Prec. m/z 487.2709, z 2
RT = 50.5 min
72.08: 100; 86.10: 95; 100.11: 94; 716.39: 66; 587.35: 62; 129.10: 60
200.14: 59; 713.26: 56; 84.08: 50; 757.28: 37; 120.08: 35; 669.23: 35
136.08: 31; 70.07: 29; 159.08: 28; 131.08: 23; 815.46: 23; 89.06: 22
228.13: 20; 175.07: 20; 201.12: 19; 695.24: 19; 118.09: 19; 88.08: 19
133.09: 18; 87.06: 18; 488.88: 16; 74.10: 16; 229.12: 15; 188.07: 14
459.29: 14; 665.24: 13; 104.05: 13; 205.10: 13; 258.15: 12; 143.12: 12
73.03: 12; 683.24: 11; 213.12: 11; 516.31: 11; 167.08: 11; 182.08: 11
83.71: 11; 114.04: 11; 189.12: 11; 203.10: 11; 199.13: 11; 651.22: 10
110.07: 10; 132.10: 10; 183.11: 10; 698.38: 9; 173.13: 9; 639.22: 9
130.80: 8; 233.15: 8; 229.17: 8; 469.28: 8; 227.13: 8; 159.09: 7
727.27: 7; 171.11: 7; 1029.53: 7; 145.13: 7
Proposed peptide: SAVEAERLV
Estimated confidence: firm
Mods: none | Formula: C41H72N12O15 | Calculated mass: 972.5240 Da | Bond coverage: 5 of 8 | Organism: Homo sapiens | Measured neutral mass: 972.527 Da
Ions assigned:
mz,ion
72.08,V immonium
86.10,L/I immonium
118.09,y1
131.08,a2
159.08,b2
258.15,b3
516.31,y4
587.35,y5
698.38,y6-H2O
716.39,y6
815.46,y7

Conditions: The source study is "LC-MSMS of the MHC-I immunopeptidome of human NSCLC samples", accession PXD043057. Source organism: Homo sapiens. Conditions of this sample: material: lung tumor tissue; clinical group: non-small cell lung carcinoma; extract: MHC class I immunoprecipitation (W6/32), eluted peptides. These peptides were analyzed without prior protease digestion. Instrument | orbitrap.